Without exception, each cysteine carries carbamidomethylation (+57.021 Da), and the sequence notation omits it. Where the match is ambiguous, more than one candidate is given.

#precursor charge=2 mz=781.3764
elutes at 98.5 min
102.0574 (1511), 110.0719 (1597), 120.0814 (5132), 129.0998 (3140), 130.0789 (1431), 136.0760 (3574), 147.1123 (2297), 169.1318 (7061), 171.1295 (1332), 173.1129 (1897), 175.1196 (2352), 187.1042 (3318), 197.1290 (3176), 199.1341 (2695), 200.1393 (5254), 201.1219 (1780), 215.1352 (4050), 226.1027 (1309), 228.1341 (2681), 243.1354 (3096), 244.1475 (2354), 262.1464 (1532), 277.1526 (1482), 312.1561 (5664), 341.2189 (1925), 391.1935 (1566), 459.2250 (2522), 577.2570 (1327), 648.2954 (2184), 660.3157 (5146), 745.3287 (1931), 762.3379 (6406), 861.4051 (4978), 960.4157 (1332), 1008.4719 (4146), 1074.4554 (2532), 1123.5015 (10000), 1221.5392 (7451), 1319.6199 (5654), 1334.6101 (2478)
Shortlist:
  LEPVDFVNAADESR, probability 0.99
Modifications: none | Elemental formula: C67H104N18O25 | Mass error: -2.4 ppm | Matched intensity: 54% | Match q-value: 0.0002 | Protein match: Serpin B13 (SERPINB13, Q9UIV8) | Protein positions: 132-145 | Precursor neutral mass: 1560.738 Da | Specificity: one end was not made by the enzyme
Fragment annotation: y10 = 1123.5015, internal-PV-CO = 169.1318, y7 = 762.3379, internal-PVD = 312.1561, y12 = 1319.6199, y12 2+ = 660.3157, imm F = 120.0814, y8 = 861.4051, y9 = 1008.4719, internal-PV = 197.1290, b2 = 243.1354, internal-PVDF = 459.2250, y1 = 175.1196, y6 = 648.2954, y3 = 391.1935, y5 = 577.2570

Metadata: The material is from Homo sapiens. Experimental condition: material: saliva. Protease used: trypsin. Measurements were performed with Q Exactive as the instrument.